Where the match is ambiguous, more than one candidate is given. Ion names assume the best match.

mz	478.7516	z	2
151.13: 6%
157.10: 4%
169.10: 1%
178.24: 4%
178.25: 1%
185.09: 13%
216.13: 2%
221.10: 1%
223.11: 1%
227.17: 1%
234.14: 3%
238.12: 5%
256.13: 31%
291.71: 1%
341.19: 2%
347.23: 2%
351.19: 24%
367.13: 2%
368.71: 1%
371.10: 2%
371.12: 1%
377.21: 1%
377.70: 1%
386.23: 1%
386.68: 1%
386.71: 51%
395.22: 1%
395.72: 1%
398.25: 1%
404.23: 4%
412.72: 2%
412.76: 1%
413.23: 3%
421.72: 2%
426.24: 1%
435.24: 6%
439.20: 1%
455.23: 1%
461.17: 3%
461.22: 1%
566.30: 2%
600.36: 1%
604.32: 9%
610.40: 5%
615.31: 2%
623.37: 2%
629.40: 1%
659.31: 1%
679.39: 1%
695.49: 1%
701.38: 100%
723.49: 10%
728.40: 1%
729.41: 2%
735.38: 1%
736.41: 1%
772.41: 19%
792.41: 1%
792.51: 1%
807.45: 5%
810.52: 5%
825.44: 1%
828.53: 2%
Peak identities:
ion	m/z
a2	157.10
PA internal	169.10
b2	185.09
y2	221.10
b3-H2O	238.12
b3	256.13
y7++	351.19
b8++	368.71
y8++	386.71
b9-H2O++	395.22
RLGA internal	398.25
b9++	404.23
y9++	435.24
b6	566.30
y6	604.32
b7	679.39
y7	701.38
b8	736.41
y8	772.41
b9	807.45
Putative IDs:
1. SPAPGRLGAM, 0.99
Mass error: -2.4 ppm
Matched intensity: 76%
Cleavages seen: 8 of 9
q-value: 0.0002
Protein: Death-inducer obliterator 1 (DIDO1, Q9BTC0)
Location: 650-659
Order not fixed by the main ion series: G5-R6

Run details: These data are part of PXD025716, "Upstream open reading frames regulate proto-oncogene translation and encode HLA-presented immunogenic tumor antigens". The sample material stems from Homo sapiens. HLA class I immunoaffinity purification with pan-HLA antibody W6/32 from CD34-enriched progenitor cells; peptides separated on 25 cm PepMap nano-LC column, 90 min gradient, Orbitrap Fusion Lumos, data-dependent top-speed CID, m/z 400–650. Sample conditions: material: CD34-enriched hematopoietic progenitor cells from mobilized blood; clinical group: benign (no hematological malignancy); extract: HLA class I peptides (W6/32 immunoaffinity); method: nano-LC-MS/MS, Orbitrap Fusion Lumos, CID, positive. The peptides went into the measurement without being digested by a protease. How were the ions fragmented? By CID.